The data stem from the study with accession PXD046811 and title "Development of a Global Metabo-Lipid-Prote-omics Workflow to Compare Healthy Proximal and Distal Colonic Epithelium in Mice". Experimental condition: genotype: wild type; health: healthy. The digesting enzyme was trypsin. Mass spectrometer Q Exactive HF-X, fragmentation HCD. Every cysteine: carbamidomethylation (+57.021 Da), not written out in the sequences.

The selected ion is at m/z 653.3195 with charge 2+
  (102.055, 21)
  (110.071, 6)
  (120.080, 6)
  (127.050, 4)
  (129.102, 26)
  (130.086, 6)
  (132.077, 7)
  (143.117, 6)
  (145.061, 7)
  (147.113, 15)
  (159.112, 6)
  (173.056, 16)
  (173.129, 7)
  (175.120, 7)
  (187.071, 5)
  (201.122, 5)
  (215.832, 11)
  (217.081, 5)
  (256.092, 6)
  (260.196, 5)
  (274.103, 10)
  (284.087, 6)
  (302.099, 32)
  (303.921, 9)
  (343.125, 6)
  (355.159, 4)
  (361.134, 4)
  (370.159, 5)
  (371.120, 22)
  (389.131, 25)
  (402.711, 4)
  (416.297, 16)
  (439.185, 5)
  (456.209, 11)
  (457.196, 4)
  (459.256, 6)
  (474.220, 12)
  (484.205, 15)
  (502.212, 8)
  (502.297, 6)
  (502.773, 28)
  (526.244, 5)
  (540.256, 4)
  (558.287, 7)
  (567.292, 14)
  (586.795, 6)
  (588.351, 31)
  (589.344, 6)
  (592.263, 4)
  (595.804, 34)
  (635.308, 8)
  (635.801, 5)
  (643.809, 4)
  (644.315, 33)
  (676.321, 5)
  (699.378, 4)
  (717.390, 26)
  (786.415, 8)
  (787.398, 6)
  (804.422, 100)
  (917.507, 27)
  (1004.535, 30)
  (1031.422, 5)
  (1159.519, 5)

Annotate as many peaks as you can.
- y7, 804.422
- y11^2, 595.804
- parent-H2O^2, 644.315
- b3, 302.099
- y5, 588.351
- y9, 1004.535
- y9^2, 502.773
- y8, 917.507
- y6, 717.390
- y1-H2O, 129.102
- b4, 389.131
- b4-H2O, 371.120
- Imm-E, 102.055
- b2, 173.056
- y3, 416.297
- b5-H2O, 484.205
- y1, 147.113
- y10^2, 567.292
- a5, 474.220
- a3, 274.103
- y7-H2O, 786.415
- b5, 502.212
- y10-H2O^2, 558.287
- a2, 145.061
- internal SL-CO, 173.129
- y7-NH3, 787.398
- y8^2, 459.256
- y1-NH3, 130.086
- y11-H2O^2, 586.795
- b3-H2O, 284.087
- internal SL, 201.122
- b11, 1159.519
- internal ES, 217.081
- internal GE, 187.071
- y2, 260.196
- a4, 361.134
- y6-H2O, 699.378
- y7^2, 402.711

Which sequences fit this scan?
N[Deamidated]GESLSEGDRLK (prob. 99%)

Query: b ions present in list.
b2, b3, b4, b5 and b11.

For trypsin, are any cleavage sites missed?
The number of missed sites is 1: after R10.

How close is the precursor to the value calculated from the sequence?
Theoretical m/z 653.3177; mass error +2.8 ppm.